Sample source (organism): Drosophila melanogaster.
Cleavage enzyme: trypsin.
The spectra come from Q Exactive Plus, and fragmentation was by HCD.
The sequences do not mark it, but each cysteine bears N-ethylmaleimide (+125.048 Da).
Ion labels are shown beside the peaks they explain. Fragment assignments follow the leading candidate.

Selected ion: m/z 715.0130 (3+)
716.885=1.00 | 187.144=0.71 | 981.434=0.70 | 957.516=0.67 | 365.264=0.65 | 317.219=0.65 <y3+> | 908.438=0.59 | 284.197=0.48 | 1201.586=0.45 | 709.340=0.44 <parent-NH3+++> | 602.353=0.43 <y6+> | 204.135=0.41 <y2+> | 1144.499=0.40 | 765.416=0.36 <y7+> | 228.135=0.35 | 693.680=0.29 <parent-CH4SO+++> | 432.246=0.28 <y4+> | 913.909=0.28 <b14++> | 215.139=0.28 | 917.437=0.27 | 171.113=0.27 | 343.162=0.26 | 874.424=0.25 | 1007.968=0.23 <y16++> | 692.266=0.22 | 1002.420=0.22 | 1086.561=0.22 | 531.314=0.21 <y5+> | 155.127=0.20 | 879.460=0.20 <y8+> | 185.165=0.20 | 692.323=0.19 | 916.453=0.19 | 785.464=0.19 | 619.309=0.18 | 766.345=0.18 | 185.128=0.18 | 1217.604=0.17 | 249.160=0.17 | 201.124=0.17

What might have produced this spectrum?
KFM[Oxidation]EKLENCNYAVDLGK
Assignment confidence: very strong

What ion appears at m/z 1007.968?
m/z 1007.968: y16++, the last 16 residues (FMEKLENCNYAVDLGK), charge 2+.

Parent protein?
SD23213p (Fim-RD, D0IQI3), residues 450 to 466; number of other genes with the same peptide: 2.